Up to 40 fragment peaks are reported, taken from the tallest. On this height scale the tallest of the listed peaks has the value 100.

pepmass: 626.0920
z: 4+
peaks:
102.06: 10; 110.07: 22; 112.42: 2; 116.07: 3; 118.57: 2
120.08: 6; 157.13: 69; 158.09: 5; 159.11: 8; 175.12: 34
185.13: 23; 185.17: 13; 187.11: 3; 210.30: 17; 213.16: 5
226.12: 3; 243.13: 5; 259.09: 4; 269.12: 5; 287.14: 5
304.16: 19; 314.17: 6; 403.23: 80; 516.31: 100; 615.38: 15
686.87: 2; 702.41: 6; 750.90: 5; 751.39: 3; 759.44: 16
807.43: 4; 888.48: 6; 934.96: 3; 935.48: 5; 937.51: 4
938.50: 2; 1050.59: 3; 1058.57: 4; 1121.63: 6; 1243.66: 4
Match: ALEEPIRQIAHNAGLEGSVIVER
Posterior probability: 99%
Modified residues: none
Calculated monoisotopic mass: 2500.3398 Da
Matched intensity: 91%
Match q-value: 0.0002
Source protein: Chaperonin GroEL (groEL, P28598)
Location: 443-465
Protein's organism: Bacillus subtilis
Stretches of unproven order: A1-L2, E4-Q8
Peak assignments:
y_1: 175.12
y_2: 304.16
y_3: 403.23
y_4: 516.31
y_5: 615.38
y_6: 702.41
y_7: 759.44
y_8: 888.48
y_10: 1058.57
y_12: 1243.66
b_2: 185.13
b_3: 314.17
b_8: 937.51
b_9: 1050.59
b_10: 1121.63
b_12^2: 686.87
b_14^2: 750.90
b_15^2: 807.43
y_1-NH3: 158.09
y_2-NH3: 287.14
b_18-NH3^2: 935.48
a_2: 157.13
int. SV-CO: 159.11
int. VI-CO: 185.17
int. SV: 187.11
int. VI: 213.16
int. LE: 243.13
int. EE: 259.09
immonium E: 102.06
immonium H: 110.07

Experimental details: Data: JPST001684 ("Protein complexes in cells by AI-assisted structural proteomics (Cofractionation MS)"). Taxon: Bacillus subtilis subsp. subtilis str. 168. Sample conditions: strain: 168. The proteins were cleaved with trypsin. The instrument in this experiment was Q Exactive.